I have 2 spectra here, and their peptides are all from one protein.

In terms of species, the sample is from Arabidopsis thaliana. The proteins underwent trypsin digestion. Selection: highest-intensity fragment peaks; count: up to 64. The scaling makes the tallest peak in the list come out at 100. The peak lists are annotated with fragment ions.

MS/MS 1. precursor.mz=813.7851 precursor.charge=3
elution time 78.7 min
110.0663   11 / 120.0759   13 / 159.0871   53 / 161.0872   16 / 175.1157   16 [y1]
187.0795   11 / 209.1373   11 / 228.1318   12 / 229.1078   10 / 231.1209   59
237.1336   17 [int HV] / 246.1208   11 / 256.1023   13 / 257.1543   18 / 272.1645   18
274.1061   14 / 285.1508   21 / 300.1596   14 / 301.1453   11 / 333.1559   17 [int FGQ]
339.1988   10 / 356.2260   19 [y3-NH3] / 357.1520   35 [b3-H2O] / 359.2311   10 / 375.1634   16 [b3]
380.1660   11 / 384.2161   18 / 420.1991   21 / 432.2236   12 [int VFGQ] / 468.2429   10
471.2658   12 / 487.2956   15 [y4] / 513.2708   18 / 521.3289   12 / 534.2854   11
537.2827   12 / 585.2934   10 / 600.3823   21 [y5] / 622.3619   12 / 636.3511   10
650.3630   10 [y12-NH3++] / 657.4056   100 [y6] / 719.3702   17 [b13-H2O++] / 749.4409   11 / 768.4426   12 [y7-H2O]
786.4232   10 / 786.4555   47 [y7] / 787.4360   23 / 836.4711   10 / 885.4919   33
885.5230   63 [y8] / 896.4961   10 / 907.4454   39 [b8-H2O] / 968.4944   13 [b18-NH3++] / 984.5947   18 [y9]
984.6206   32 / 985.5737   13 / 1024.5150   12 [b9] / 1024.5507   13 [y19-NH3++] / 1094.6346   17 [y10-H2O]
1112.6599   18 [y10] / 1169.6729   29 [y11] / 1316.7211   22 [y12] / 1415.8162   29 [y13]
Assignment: TSWLDGKHVVFGQVVEGLNVVR 99%

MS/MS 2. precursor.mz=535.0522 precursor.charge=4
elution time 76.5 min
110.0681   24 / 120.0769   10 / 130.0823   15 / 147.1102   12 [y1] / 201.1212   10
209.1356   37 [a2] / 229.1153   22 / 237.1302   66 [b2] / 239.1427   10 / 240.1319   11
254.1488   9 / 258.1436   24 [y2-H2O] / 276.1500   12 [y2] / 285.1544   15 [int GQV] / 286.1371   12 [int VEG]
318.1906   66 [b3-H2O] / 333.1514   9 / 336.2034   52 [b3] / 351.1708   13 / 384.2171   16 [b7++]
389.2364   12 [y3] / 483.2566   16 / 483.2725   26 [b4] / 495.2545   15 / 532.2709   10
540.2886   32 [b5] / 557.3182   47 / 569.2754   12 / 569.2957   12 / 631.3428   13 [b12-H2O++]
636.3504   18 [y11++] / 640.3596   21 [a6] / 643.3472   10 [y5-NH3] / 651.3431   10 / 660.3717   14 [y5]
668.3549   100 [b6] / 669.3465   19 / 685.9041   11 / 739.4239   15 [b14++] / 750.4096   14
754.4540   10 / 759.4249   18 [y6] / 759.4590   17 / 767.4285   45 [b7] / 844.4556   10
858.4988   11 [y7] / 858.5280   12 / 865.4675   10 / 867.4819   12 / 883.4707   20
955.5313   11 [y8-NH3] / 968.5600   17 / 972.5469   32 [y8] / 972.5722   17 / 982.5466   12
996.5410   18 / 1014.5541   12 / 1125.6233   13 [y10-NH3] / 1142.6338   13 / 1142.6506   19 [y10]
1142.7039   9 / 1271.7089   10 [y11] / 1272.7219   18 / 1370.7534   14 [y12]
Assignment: HVVFGQVVEGLNVVRDIEK 99%

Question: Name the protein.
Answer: Peptidyl-prolyl cis-trans isomerase CYP19-1 (CYP19-1, Q38900).

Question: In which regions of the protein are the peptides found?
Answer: TSWLDGKHVVFGQVVEGLNVVR (127-148), HVVFGQVVEGLNVVRDIEK (134-152).

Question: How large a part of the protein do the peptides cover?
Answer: 26 of 173 residues covered (15%).